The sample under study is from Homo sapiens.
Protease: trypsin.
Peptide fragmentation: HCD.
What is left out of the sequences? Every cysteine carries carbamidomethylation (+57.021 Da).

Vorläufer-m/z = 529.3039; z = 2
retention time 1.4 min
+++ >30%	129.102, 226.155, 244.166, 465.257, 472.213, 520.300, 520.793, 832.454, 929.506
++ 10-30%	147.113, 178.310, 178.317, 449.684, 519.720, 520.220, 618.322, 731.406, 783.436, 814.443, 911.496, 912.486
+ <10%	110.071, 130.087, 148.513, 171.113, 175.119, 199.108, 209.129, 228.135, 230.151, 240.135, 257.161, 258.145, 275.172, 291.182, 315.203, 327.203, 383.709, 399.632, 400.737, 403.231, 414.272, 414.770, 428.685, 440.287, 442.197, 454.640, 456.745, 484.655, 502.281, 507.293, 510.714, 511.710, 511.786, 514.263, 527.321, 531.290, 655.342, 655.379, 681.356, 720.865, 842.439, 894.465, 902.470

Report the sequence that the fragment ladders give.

The neutral mass of the precursor (m/z 529.3039, 2+) is 1056.593 Da.

y series, read from the C-terminus, starting from water plus a proton (19.018):
y1 147.113: +128.095 = K
y2 275.172: +128.059 = Q
y3 403.231: +128.059 = Q
y4 531.290: +128.059 = Q
y5 618.322: +87.032 = S
y6 731.406: +113.084 = L/I
y7 832.454: +101.048 = T
y8 929.506: +97.052 = P
Final y -> MH+: 128.09 = K

b ladder as read from the N-terminus, with a proton (1.007) as the base:
b2 226.155: +225.148 = possibly K + P (order not shown)
b3 327.203: +101.048 = T
b4 440.287: +113.084 = L/I
b5 527.321: +87.034 = S
b6 655.379: +128.058 = Q
b7 783.436: +128.057 = Q
b8 911.496: +128.060 = Q
Last b ion to MH+ minus water: 128.09 = K

This spectrum was matched to KPTLSQQQK, which has a computed mass of 1056.593 Da. Note that the steps do not separate L from I.

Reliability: 0.99
Ions assigned:
  147.113 y1
  275.172 y2
  403.231 y3
  531.290 y4
  618.322 y5
  731.406 y6
  832.454 y7
  929.506 y8
  465.257 y8^2+
  226.155 b2
  327.203 b3
  440.287 b4
  527.321 b5
  655.379 b6
  783.436 b7
  911.496 b8
  129.102 y1-H2O
  130.087 y1-NH3
  257.161 y2-H2O
  258.145 y2-NH3
  514.263 y4-NH3
  814.443 y7-H2O
  912.486 y8-NH3
  456.745 y8-NH3^2+
  209.129 b2-NH3
  383.709 b7-NH3^2+
  894.465 b8-NH3
  520.300 prec-H2O^2+
  520.793 prec-NH3^2+
  171.113 int(PT-CO)
  199.108 int(PT)
  472.213 int(SQQQ)
  655.342 int(PTLSQQ)